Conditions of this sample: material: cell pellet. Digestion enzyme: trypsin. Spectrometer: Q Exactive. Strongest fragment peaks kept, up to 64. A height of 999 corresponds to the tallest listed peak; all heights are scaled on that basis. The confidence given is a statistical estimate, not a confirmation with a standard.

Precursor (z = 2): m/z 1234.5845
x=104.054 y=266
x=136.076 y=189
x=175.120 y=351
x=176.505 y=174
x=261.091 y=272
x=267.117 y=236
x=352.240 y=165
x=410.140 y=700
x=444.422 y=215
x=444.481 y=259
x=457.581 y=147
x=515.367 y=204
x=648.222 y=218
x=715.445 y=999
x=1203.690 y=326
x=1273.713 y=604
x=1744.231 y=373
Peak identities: imm M = 104.05 | imm Y = 136.08 | y1 = 175.12 | int(ME) = 261.09 | a2 = 267.12 | b3 = 410.14 | y7 = 715.45 | y13 = 1273.71
Top hit: MYDMESFYQATSIADAVSALVR [0.60]